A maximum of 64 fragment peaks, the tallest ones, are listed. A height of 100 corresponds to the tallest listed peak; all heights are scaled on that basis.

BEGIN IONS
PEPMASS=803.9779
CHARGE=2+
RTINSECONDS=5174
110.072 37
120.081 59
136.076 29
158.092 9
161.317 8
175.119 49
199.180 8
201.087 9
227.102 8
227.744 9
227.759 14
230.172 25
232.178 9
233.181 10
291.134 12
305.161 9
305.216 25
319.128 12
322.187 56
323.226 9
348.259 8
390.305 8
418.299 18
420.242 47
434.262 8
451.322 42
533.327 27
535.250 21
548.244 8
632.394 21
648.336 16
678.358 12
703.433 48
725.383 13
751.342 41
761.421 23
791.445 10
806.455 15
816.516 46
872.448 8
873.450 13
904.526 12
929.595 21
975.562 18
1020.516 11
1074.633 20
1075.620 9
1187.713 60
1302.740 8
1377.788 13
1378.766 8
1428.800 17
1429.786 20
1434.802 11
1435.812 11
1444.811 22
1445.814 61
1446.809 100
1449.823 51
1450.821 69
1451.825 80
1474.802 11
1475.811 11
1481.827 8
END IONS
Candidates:
- (+304.21)-DIVAIILNEFR | confident, 99%
PTMs: a TMTpro tag on the N-terminus; Elemental formula: C68[13C]7H124N16[15N]2O20; Theoretical neutral mass: 1605.9415 Da; Share of listed intensity explained: 37%; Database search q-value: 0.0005; Species: Homo sapiens; Residues whose order the peaks leave open: L7-E9
Fragment assignments: y10 1187.713 | immonium F 120.081 | y2 322.187 | y1 175.119 | b4 703.433 | b1 420.242 | b5 816.516 | b2 533.327 | intact tag 305.216 | b6 929.595 | b3 632.394 | y9 1074.633 | y8 975.562 | y7 904.526 | y5 678.358 | y6 791.445 | y2-NH3 305.161 | y1-NH3 158.092 | y4-NH3 548.244

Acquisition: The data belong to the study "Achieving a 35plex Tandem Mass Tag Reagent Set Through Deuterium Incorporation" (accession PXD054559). The sample material stems from Homo sapiens. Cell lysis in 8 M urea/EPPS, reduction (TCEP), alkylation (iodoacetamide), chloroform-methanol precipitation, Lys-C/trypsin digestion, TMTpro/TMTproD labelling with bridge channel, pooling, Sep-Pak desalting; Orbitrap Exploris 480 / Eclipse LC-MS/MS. The sample: material: cells. Digestion protease: trypsin. The method of fragmentation was HCD.